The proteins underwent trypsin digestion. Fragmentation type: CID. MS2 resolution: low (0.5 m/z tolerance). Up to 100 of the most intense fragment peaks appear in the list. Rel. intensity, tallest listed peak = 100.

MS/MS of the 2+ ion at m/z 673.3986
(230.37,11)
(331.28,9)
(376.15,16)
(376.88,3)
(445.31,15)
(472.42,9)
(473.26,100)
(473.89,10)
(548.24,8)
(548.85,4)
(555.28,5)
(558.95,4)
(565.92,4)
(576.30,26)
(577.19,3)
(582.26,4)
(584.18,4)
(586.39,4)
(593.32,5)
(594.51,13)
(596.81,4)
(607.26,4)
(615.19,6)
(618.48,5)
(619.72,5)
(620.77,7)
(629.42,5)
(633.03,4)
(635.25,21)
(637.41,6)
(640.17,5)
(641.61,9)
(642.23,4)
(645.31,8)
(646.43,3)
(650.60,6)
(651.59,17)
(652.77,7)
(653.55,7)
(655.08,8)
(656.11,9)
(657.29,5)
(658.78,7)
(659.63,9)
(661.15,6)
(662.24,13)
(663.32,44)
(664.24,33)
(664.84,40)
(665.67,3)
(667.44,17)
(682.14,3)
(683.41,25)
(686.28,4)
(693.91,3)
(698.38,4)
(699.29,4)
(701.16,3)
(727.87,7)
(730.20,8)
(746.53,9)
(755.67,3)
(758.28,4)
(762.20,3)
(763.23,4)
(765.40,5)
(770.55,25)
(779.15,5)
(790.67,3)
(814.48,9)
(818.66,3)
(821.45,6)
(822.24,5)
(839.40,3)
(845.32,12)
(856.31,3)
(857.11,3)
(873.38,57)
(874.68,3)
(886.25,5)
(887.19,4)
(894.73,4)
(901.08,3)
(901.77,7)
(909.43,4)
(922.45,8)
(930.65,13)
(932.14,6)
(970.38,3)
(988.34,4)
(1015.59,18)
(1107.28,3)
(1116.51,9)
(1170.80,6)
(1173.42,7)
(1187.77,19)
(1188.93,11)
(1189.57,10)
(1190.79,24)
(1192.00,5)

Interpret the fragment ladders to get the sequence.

The uncharged mass of the precursor at m/z 673.3986 (2+) is 1344.783 Da.

Stepping through the y ions from the C-terminus, beginning from water plus a proton (19.018):
y1 376.15: +357.13 = K(+229.16)
y2 473.26: +97.11 = P
y3 586.39: +113.13 = L/I
y4 683.41: +97.02 = P
y5 770.55: +87.14 = S
y7 1015.59: +245.04 = a gap that may be M + N (this step gives no order)
Last y -> MH+ (whole peptide): 330.20 = T with the terminal +229.16

The b series goes from the N-terminus, and its starting value is a proton (1.007):
b1 331.28: +330.27 = T with the terminal +229.16
b2 445.31: +114.03 = N
b3 576.30: +130.99 = M
b4 663.32: +87.02 = S
b6 873.38: +210.06 = a gap that may be L/I + P (this step gives no order)
b7 970.38: +97.00 = P
Step from the final b ion to the whole peptide (MH+ - H2O): 357.40 = K(+229.16)

It matches [TMT6plex]-TNMSPIPK[TMT6plex], which is 1344.784 Da by calculation. The masses do not tell L from I, so that choice is not read from the ladders.

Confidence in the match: 0.99
Assigned peaks:
- 331.28: b1
- 376.15: y1
- 445.31: b2
- 473.26: y2
- 548.24: a3
- 576.30: b3
- 577.19: b3 isotope
- 586.39: y3
- 645.31: b4-H2O
- 663.32: b4
- 664.84: precursor-H2O++
- 683.41: y4
- 770.55: y5
- 873.38: b6
- 970.38: b7
- 1015.59: y7